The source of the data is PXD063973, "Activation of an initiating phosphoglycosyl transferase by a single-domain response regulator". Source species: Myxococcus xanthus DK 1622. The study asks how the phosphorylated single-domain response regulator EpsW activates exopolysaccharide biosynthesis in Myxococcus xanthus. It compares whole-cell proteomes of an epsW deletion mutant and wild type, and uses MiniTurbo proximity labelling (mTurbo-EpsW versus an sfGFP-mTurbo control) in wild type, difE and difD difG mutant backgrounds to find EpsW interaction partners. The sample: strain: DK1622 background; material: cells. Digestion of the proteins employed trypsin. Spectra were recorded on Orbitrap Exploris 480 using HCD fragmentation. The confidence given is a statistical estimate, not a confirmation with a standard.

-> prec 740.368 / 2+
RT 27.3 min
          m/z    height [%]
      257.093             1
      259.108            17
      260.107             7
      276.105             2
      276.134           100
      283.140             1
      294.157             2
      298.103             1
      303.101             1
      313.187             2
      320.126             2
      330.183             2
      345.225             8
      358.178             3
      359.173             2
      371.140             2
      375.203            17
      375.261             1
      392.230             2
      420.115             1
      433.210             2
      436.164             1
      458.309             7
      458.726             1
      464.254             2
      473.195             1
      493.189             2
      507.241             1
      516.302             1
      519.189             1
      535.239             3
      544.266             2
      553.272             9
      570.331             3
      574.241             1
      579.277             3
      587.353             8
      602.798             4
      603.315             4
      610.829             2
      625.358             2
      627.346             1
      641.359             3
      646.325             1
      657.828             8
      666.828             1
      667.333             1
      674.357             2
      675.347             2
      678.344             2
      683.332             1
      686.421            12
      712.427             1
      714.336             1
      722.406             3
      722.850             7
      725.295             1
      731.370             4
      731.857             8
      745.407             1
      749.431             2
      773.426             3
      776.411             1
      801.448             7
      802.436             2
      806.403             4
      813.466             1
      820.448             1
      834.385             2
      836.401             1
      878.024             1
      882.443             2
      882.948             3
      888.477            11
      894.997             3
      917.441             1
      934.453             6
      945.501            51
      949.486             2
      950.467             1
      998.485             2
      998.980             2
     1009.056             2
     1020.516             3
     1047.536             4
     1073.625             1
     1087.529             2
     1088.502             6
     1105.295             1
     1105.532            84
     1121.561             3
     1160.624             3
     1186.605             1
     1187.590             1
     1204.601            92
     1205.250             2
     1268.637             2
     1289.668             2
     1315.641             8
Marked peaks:
345.225 → y3 +GLR
458.309 → y4 +L
587.353 → y5 +E
686.421 → y6 +V
801.448 → y7 +D
888.477 → y8 +S
945.501 → y9 +G
1105.532 → y10 +C[+57.0215]
553.272 → y10++
1204.601 → y11 +V
602.798 → y11++
666.828 → y12++ +Q
276.134 → b2 +FQ
375.203 → b3 +V
535.239 → b4 +C[+57.0215]
464.254 → y9-H2O++
1087.529 → y10-H2O
1088.502 → y10-NH3
544.266 → y10-H2O++
1315.641 → y12-NH3
657.828 → y12-H2O++
259.108 → b2-NH3
358.178 → b3-NH3
574.241 → b5-H2O
507.241 → a4
731.857 → prec-NH3++
260.107 → internal VC[+57.0215]
667.333 → y12++ 13C
First choice: FQVC[+57.0215]GSDVELGLR
How sure: 99%
Other possibilities: none close
PTMs: carbamidomethylation on C4
Formula: C63H102N18O21S
Calculated monoisotopic mass: 1478.7188 Da
Explained intensity: 77%
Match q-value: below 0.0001
Observed mass: 1478.721 Da
Order taken from the database: G11-R13